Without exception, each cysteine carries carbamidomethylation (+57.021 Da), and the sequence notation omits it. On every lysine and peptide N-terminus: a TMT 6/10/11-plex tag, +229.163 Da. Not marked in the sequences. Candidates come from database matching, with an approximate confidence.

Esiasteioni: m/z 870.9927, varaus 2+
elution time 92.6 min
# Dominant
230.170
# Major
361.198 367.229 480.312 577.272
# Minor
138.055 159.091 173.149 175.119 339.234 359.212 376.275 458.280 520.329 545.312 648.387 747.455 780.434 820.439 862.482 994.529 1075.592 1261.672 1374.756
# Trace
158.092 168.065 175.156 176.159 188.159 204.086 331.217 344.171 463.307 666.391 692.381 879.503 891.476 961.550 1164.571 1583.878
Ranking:
1) HLWNVDVQGSK, probability 99%
Modifications: only the fixed ones | Elemental formula: C73[13C]8H127N19[15N]2O21 | Precursor mass error: -0.9 ppm | Intensity explained: 61% | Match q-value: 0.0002 | Order not shown by the fragments: none
Peaks accounted for:
159.091	W immonium
230.170	cleaved tag
339.234	a1+
367.229	b1+
376.275	y1+
463.307	y2+
480.312	b2+
520.329	y3+
648.387	y4+
666.391	b3+
747.455	y5+
780.434	b4+
862.482	y6+
879.503	b5+
961.550	y7+
994.529	b6+
1075.592	y8+
1261.672	y9+
1374.756	y10+

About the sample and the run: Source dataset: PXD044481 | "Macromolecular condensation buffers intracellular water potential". The sample analysed here came from Mus musculus. The sample: material: primary lung fibroblasts; tmt channels: control, hypoosmotic, hyperosmotic, low temperature, high temperature (duplicates) mixed in one run. Digestion enzyme: trypsin. Instrument = Q Exactive; fragmentation = HCD.